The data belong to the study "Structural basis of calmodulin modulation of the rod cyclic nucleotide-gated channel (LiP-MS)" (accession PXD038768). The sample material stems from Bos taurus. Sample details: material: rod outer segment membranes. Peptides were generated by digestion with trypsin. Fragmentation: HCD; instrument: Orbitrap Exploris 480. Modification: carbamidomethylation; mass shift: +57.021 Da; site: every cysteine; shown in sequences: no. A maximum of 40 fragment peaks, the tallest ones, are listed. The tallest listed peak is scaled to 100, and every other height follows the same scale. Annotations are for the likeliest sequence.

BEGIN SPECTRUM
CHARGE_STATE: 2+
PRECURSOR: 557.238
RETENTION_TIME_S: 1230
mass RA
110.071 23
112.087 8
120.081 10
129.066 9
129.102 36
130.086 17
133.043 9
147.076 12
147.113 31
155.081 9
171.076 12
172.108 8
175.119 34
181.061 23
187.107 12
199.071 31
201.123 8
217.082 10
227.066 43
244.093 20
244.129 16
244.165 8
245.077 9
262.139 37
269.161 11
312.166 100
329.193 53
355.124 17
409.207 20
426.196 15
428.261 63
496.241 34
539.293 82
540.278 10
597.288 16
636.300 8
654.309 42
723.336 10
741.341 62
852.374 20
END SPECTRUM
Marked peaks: 147.11 -> y(1), 262.14 -> y(2), 409.21 -> y(3), 496.24 -> y(4), 597.29 -> y(5), 654.31 -> y(6), 741.34 -> y(7), 245.08 -> b(2), 129.10 -> y(1)-18, 130.09 -> y(1)-17, 244.13 -> y(2)-18, 636.30 -> y(6)-18, 723.34 -> y(7)-18, 852.37 -> y(8)-17, 426.20 -> y(8)-18^2, 227.07 -> b(2)-18, 355.12 -> b(3)-18, 217.08 -> a(2), 244.09 -> int. DQ, 120.08 -> immonium F
Plausible peptides:
* EDQSGTSFDK (99%)
Mods: none
Chemical formula: C45H68N12O21
Theoretical neutral mass: 1112.4622 Da
Intensity explained: 47%
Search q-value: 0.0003
Precursor neutral mass: 1112.461 Da
Termini: one end was not made by the enzyme
Residues the ladder does not order: E1-D2